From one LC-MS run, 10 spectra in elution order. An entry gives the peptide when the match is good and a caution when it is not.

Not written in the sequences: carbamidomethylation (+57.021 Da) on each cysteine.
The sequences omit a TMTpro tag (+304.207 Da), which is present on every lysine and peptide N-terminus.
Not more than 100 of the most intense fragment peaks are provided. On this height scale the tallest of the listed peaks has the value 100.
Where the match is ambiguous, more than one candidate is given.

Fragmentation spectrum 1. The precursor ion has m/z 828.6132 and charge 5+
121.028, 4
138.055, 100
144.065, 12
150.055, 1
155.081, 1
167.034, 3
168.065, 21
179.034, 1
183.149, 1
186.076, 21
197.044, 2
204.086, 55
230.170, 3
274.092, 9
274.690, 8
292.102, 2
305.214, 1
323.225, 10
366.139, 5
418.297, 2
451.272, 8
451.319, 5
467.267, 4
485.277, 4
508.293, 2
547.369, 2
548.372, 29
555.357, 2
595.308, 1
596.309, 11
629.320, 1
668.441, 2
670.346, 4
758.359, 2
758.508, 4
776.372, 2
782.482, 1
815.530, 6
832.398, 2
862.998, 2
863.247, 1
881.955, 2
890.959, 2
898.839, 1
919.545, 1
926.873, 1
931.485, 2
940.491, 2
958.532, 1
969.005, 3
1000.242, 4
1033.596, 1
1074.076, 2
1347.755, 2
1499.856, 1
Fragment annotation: -
Hits: unassigned
Precursor neutral mass: 4138.030 Da

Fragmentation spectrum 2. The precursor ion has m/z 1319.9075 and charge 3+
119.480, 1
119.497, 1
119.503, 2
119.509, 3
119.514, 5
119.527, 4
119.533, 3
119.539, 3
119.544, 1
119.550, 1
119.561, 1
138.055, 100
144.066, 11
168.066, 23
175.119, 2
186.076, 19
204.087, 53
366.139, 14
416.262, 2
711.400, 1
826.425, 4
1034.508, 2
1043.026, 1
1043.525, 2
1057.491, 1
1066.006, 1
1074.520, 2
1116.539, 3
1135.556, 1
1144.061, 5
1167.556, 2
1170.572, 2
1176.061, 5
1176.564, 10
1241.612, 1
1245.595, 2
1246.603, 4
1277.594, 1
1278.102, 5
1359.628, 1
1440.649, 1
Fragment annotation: 138.055 = HexNAc fragment oxonium, 204.087 = HexNAc oxonium, 168.066 = HexNAc-2H2O oxonium, 186.076 = HexNAc-H2O oxonium, 366.139 = HexHexNAc oxonium, 144.066 = HexNAc fragment oxonium, 1176.564 = Y1(2+) isotope, 1176.061 = Y1(2+), 826.425 = b5, 175.119 = y1, 1074.520 = y9-NH3, 1170.572 = b8, 416.262 = y3, 1277.594 = Y2(2+), 1057.491 = b7, 711.400 = b4, 1241.612 = b9
Hits: {"GTFTDCALANM[+15.9949]TEQIR with an N-glycan of about 1810 Da, composition not settled": 0.90}
Precursor neutral mass: 3956.701 Da

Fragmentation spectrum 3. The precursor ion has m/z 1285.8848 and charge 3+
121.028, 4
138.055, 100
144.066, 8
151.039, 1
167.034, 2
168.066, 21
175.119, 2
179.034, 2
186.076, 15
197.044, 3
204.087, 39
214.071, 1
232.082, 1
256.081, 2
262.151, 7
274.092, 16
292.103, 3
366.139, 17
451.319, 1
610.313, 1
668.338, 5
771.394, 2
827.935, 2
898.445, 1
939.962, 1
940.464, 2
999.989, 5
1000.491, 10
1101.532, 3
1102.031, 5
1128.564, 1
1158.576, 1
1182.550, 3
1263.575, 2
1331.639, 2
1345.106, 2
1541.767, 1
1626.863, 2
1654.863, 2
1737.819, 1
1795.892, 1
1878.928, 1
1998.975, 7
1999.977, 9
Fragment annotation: 138.055 = HexNAc fragment oxonium, 204.087 = HexNAc oxonium, 168.066 = HexNAc-2H2O oxonium, 366.139 = HexHexNAc oxonium, 274.092 = NeuAc-H2O oxonium, 186.076 = HexNAc-H2O oxonium, 1000.491 = Y1(2+) isotope, 1999.977 = Y1 isotope, 144.066 = HexNAc fragment oxonium, 1998.975 = Y1, 262.151 = y2, 668.338 = y6, 999.989 = Y1(2+), 292.103 = NeuAc oxonium, 1101.532 = y10, 1182.550 = Y3(2+), 1263.575 = Y4(2+), 175.119 = y1, 1795.892 = Y0, 898.445 = Y0(2+), 1128.564 = b7
Hits: {"FENQTGFPPPDSR with an N-glycan of about 2060 Da, composition not settled": 0.90}
Precursor neutral mass: 3854.633 Da

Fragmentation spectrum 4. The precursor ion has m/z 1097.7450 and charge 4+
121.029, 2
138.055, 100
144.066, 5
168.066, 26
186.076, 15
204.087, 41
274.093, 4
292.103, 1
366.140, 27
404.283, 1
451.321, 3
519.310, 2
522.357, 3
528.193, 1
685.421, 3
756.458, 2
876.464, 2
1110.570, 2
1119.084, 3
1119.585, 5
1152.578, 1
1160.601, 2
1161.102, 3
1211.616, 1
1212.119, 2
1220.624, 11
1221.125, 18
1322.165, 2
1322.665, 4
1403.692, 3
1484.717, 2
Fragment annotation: 138.055 = HexNAc fragment oxonium, 204.087 = HexNAc oxonium, 366.140 = HexHexNAc oxonium, 168.066 = HexNAc-2H2O oxonium, 1221.125 = Y1(2+) isotope, 186.076 = HexNAc-H2O oxonium, 1220.624 = Y1(2+), 144.066 = HexNAc fragment oxonium, 1119.585 = Y0(2+) isotope, 1322.665 = Y2(2+) isotope, 522.357 = y2, 1119.084 = Y0(2+), 451.321 = y1, 685.421 = y3, 876.464 = b5, 1322.165 = Y2(2+), 519.310 = b2, 756.458 = y4, 528.193 = Hex2HexNAc oxonium, 404.283 = b1, 1152.578 = b7
Hits: {"VDLEDFENNTAYAK with an N-glycan of about 2150 Da, composition not settled, taking the precursor as the M+1 isotope peak": 0.90}
Precursor neutral mass: 4386.951 Da

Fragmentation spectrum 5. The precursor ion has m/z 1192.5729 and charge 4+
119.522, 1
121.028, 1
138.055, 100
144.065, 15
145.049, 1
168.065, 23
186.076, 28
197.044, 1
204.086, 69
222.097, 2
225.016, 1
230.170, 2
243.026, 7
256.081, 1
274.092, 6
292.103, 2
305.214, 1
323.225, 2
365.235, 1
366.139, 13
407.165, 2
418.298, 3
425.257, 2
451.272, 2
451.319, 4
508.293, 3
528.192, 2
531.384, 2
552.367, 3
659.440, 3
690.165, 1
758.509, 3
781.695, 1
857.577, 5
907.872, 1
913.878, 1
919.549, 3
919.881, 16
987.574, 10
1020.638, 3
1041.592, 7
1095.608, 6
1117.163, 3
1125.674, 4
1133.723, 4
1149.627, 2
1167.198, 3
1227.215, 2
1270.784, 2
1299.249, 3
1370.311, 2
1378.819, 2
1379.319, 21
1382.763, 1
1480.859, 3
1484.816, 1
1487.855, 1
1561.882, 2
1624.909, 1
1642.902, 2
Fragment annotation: 138.055 = HexNAc fragment oxonium, 204.086 = HexNAc oxonium, 186.076 = HexNAc-H2O oxonium, 168.065 = HexNAc-2H2O oxonium, 144.065 = HexNAc fragment oxonium, 366.139 = HexHexNAc oxonium, 857.577 = b5, 451.319 = y1, 1133.723 = b7, 1125.674 = Y0(2+), 1020.638 = b6, 552.367 = y2, 659.440 = b3, 758.509 = b4, 418.298 = b1, 528.192 = Hex2HexNAc oxonium, 1270.784 = b8, 531.384 = b2, 1227.215 = Y1(2+), 305.214 = whole tag
Hits: {"LLQVVYLHSNNITK carrying about 2515 Da of N-glycan of unsettled composition, taking the precursor as the M+2 isotope peak": 0.90}
Precursor neutral mass: 4766.262 Da

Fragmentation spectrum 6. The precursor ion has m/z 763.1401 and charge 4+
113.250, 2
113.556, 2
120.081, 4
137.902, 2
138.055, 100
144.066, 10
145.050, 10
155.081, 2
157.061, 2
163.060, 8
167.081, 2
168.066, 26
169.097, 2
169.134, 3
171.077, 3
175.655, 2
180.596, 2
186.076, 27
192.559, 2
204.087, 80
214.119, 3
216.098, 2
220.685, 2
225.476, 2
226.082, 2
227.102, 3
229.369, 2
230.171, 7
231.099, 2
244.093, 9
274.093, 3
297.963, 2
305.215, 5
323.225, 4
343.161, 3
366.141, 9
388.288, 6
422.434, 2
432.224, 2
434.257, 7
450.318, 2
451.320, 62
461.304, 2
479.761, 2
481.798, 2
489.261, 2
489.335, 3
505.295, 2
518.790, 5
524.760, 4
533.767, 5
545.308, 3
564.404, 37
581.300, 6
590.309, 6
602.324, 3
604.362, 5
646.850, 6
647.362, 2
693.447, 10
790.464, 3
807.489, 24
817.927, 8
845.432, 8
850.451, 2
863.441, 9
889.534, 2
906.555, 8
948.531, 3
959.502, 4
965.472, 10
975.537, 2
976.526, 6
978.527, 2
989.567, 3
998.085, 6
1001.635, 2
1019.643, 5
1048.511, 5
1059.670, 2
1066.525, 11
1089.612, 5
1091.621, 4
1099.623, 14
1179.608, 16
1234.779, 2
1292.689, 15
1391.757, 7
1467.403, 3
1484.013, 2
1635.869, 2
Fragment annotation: 138.055 = HexNAc fragment oxonium, 204.087 = HexNAc oxonium, 451.320 = y1, 564.404 = y2, 186.076 = HexNAc-H2O oxonium, 168.066 = HexNAc-2H2O oxonium, 807.489 = y4, 1099.623 = Y1(2+), 693.447 = y3, 144.066 = HexNAc fragment oxonium, 366.141 = HexHexNAc oxonium, 863.441 = b5, 244.093 = internal NE, 845.432 = b5-H2O, 906.555 = y5, 434.257 = b1, 998.085 = Y0(2+), 976.526 = b6, 1019.643 = y6, 305.215 = whole tag, 1089.612 = b7, 959.502 = b6-NH3, 790.464 = y4-NH3, 343.161 = internal VNE, 214.119 = internal VN, 948.531 = a6, 226.082 = internal NE-H2O, 216.098 = internal NE-CO, 889.534 = y5-NH3, 1001.635 = y6-H2O
Hits: {"EVN[+1054.3700]DTLLVNELK": 0.90}
Mass error: +2.2 ppm; Share of listed intensity explained: 67%; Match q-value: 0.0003; Protein's organism: Homo sapiens; Precursor neutral mass: 3048.531 Da; Stretches of unproven order: V2-T5

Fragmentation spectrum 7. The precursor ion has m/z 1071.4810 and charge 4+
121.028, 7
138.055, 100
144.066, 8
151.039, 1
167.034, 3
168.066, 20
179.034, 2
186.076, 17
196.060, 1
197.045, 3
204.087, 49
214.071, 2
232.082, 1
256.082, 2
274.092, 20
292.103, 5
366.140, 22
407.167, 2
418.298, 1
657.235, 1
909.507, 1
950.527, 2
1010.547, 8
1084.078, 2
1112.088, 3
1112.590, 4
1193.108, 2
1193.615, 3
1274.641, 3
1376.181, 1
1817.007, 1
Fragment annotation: -
Hits: none found
Precursor neutral mass: 4281.895 Da

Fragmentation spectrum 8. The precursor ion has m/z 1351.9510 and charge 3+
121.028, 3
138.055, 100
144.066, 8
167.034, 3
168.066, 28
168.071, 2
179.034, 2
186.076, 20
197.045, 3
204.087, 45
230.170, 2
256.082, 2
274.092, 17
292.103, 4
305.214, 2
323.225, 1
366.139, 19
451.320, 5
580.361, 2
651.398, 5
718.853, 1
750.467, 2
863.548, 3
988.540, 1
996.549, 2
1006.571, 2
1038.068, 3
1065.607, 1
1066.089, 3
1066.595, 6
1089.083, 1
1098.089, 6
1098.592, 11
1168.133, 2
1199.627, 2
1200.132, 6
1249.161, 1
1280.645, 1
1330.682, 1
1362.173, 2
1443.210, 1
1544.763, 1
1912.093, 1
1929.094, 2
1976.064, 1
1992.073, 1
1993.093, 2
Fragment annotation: 138.055 = HexNAc fragment oxonium, 204.087 = HexNAc oxonium, 168.066 = HexNAc-2H2O oxonium, 186.076 = HexNAc-H2O oxonium, 366.139 = HexHexNAc oxonium, 1098.592 = Y1(2+) isotope, 144.066 = HexNAc fragment oxonium, 1098.089 = Y1(2+), 1200.132 = Y2(2+) isotope, 451.320 = y1, 651.398 = y3, 863.548 = y5, 1199.627 = Y2(2+), 580.361 = y2, 996.549 = Y0(2+), 750.467 = y4, 305.214 = whole tag, 1065.607 = y7, 1280.645 = Y3(2+)
Hits: {"NM[+15.9949]TLFSDLVAEK with an N-glycan of about 2061 Da, composition not settled, taking the precursor as the M+1 isotope peak": 0.90}
Precursor neutral mass: 4052.831 Da

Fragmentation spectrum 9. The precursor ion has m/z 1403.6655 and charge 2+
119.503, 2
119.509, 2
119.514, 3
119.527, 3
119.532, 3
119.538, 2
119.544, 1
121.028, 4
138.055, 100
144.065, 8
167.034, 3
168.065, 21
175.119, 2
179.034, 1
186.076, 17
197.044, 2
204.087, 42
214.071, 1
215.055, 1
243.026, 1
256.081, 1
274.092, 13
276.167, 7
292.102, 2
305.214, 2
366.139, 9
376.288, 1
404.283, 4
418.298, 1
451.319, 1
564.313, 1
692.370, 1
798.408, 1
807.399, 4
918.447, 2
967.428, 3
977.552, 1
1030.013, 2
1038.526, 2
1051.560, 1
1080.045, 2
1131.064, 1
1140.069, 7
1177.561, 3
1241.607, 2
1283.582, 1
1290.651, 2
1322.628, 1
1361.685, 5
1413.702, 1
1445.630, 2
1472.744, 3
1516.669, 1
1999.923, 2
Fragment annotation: 138.055 = HexNAc fragment oxonium, 204.087 = HexNAc oxonium, 168.065 = HexNAc-2H2O oxonium, 186.076 = HexNAc-H2O oxonium, 366.139 = HexHexNAc oxonium, 144.065 = HexNAc fragment oxonium, 1140.069 = Y1(2+), 276.167 = y2, 1361.685 = b9, 404.283 = b1, 807.399 = b4, 967.428 = b5, 1177.561 = b7, 1290.651 = b8, 175.119 = y1, 1241.607 = Y2(2+), 1038.526 = Y0(2+), 305.214 = whole tag, 1322.628 = Y3(2+), 376.288 = a1, 564.313 = b2, 692.370 = b3
Hits: {"VCQDCPLLAPLNDTR with an N-glycan of about 730 Da, composition not settled": 0.90}
Precursor neutral mass: 2805.316 Da

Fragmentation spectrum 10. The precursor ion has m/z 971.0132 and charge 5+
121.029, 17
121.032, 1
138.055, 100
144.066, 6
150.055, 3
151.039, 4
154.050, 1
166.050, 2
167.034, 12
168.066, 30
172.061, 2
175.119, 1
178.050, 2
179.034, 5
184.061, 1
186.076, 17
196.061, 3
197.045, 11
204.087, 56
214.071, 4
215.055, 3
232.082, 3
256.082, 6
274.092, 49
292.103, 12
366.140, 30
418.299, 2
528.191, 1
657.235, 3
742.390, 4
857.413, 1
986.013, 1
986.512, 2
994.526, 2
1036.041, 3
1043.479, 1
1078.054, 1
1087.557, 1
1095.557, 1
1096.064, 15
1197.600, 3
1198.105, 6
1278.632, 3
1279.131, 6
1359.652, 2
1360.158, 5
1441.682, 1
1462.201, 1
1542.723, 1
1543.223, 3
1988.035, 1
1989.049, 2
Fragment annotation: 138.055 = HexNAc fragment oxonium, 204.087 = HexNAc oxonium, 274.092 = NeuAc-H2O oxonium, 168.066 = HexNAc-2H2O oxonium, 366.140 = HexHexNAc oxonium, 186.076 = HexNAc-H2O oxonium, 1096.064 = Y1(2+), 292.103 = NeuAc oxonium, 144.066 = HexNAc fragment oxonium, 1198.105 = Y2(2+) isotope, 1279.131 = Y3(2+) isotope, 1360.158 = Y4(2+) isotope, 742.390 = y5, 657.235 = HexHexNAcNeuAc oxonium, 1197.600 = Y2(2+), 1278.632 = Y3(2+), 994.526 = Y0(2+), 1359.652 = Y4(2+), 1989.049 = Y0 isotope, 418.299 = b1, 528.191 = Hex2HexNAc oxonium, 1988.035 = Y0, 175.119 = y1, 1043.479 = y8, 857.413 = y6
Hits: {"LAN[+2861.0001]LTQGEDQYYLR selected as M+2": 0.90}
Share of listed intensity explained: 79%; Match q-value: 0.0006; Protein's organism: Homo sapiens; Precursor neutral mass: 4850.030 Da (M+2 peak); Stretches of unproven order: A2-Q6, G7-E8, Q10-L13

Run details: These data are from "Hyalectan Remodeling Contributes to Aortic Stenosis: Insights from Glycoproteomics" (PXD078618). Sample organism: Homo sapiens. Guanidine HCl extracts of valve leaflets; reduction, alkylation, trypsin/LysC digestion, C18 cleanup, TMTpro 16plex labelling, HILIC-Z glycopeptide enrichment into 16 fractions; nanoLC C18 on Orbitrap Ascend with HCD-alt-EThcD. Conditions of this sample: material: aortic valve leaflet; extract: guanidine HCl extract, glycopeptide enriched (HILIC-Z); multiplexed groups: control valve, noncalcified and calcified regions of diseased valve, pooled reference. The digest was prepared with trypsin. MS2 spectra: HCD, acquired on Orbitrap Ascend.